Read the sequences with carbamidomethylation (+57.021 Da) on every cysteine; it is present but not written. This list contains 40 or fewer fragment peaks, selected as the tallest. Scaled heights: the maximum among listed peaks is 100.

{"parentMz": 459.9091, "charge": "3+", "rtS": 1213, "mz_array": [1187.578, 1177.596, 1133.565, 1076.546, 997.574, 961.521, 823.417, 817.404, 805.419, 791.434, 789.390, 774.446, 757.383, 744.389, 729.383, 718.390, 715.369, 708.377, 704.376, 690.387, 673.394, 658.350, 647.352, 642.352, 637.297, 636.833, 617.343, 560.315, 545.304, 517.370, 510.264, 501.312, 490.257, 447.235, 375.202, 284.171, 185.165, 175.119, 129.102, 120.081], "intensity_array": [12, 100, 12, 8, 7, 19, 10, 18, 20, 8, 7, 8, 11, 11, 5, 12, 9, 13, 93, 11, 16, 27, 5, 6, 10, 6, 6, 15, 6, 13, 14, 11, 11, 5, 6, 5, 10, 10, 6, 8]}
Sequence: SLTDRFPAEVSR [0.99]
Modified residues: none
Formula: C59H96N18O20
Precursor error: +0.5 ppm
Intensity explained: 35%
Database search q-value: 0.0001
Organism: Chlamydomonas reinhardtii
Neutral mass: 1376.705 Da
Residues the ladder does not order: S1-L2, P7-A8, E9-S11
Identified fragments: {"F immonium": 120.081, "y1": 175.119, "y4": 490.257, "y11-H2O²⁺": 636.833, "y6": 658.350, "y7": 805.419, "y8": 961.521, "y9": 1076.546, "y10": 1177.596}

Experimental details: The biological material was derived from Chlamydomonas reinhardtii. Cells disrupted with glass beads; membrane-enriched pellet solubilized in SDS/Laemmli, stacked in NuPAGE gel, in-gel trypsin digestion; nanoLC-MS/MS on a C18 column with 120-min gradient, Q Exactive HF, label-free. Recorded for this sample: material: cells, membrane-enriched pellet; treatment: control (UV-B blocked); time: 16 h; medium: High Salt Medium. The digest was prepared with trypsin. Data were collected on Q Exactive HF.